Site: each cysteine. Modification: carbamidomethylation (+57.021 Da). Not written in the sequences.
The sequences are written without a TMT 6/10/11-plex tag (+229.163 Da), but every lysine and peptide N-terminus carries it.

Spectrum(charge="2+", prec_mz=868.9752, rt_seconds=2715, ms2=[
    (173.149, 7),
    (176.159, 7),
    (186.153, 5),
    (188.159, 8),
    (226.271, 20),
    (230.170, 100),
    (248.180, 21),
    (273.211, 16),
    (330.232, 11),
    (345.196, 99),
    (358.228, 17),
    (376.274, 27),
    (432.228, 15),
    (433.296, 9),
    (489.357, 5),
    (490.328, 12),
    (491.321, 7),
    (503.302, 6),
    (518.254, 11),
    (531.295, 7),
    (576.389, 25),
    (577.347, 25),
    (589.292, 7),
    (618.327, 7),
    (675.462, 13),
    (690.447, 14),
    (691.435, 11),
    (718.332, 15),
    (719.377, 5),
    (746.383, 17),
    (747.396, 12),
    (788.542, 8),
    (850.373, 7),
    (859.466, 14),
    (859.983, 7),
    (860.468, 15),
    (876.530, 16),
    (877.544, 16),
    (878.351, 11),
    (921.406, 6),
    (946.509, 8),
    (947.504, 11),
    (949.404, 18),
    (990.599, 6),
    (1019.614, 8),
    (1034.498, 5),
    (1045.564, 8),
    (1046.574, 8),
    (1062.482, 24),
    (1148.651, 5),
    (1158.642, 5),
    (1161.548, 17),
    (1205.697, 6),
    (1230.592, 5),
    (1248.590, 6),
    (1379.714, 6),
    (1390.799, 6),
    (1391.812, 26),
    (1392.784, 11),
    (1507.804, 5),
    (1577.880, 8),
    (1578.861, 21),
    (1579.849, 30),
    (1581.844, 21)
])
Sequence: QCAECALVSLK (prob. 0.99)
Modified residues: only the fixed ones
Molecular formula: C68[13C]8H131N17[15N]2O22S2
Monoisotopic mass: 1735.9367 Da
Error: -0.5 ppm
Explained intensity: 38%
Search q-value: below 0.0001
Protein: Zinc finger FYVE domain-containing protein 21 (ZFYVE21, Q9BQ24)
Protein positions: 95-105
Protein's organism: Homo sapiens
Residues the ladder does not order: C5-A6
What each peak is: 230.170 (intact tag), 330.232 (a1), 358.228 (b1), 376.274 (y1), 489.357 (y2), 518.254 (b2), 576.389 (y3), 589.292 (b3), 675.462 (y4), 718.332 (b4), 788.542 (y5), 860.468 (parent-NH3++), 921.406 (a6), 949.404 (b6), 1019.614 (y7), 1034.498 (a7), 1062.482 (b7), 1148.651 (y8), 1161.548 (b8), 1230.592 (b9-H2O), 1248.590 (b9), 1379.714 (y10)

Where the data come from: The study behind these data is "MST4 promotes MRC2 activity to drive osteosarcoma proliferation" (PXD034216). The sample material stems from Homo sapiens. The sample: strain: SaOS-2; material: osteosarcoma cells; tmt mix: MST4 overexpression and empty vector control, three replicates each. enzyme=trypsin. The peptide ions were fragmented by HCD; the mass spectrometer was Orbitrap Fusion.